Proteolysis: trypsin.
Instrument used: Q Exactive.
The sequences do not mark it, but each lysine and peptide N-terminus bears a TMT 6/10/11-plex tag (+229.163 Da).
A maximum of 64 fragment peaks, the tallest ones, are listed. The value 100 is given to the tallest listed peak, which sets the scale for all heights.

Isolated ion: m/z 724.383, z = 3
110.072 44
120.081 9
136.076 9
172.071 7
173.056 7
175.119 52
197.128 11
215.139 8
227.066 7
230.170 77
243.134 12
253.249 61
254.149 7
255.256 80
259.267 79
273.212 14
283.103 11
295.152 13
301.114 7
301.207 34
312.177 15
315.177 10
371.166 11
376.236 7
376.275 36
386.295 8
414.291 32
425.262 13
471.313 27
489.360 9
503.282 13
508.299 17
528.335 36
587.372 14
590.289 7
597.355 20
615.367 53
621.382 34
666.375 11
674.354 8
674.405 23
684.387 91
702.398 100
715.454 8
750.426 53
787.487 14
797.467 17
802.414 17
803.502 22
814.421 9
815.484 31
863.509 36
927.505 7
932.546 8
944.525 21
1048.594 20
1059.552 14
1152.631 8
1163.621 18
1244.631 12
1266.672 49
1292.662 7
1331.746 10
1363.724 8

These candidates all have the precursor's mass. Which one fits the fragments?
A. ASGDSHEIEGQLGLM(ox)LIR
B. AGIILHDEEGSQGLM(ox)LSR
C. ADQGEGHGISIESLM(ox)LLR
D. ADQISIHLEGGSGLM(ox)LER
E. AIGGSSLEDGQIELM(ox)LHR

The answer is AIGGSSLEDGQIELM(ox)LHR, option E. The counts of b and y ions that match are 2 for A, 3 for B, 3 for C, 3 for D and 15 for E.

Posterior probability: 99%
Peak labels: 110.072 -> H immonium | 173.056 -> int(DG) | 175.119 -> y1 | 215.139 -> int(LE-CO) | 230.170 -> whole tag | 243.134 -> int(LE) | 273.212 -> a1 | 295.152 -> y2-NH3 | 301.114 -> int(DGQ) | 301.207 -> b1 | 312.177 -> y2 | 386.295 -> a2 | 414.291 -> b2 | 425.262 -> y3 | 471.313 -> b3 | 508.299 -> y4-CH4SO | 528.335 -> b4 | 587.372 -> a5 | 597.355 -> b5-H2O | 615.367 -> b5 | 621.382 -> y5-CH4SO | 674.405 -> a6 | 684.387 -> b6-H2O | 702.398 -> b6 | 750.426 -> y6-CH4SO | 787.487 -> a7 | 797.467 -> b7-H2O | 814.421 -> y6 | 815.484 -> b7 | 863.509 -> y7-CH4SO | 927.505 -> y7 | 944.525 -> b8 | 1048.594 -> y9-CH4SO | 1059.552 -> b9 | 1163.621 -> y10-CH4SO | 1244.631 -> b11 | 1292.662 -> y11-CH4SO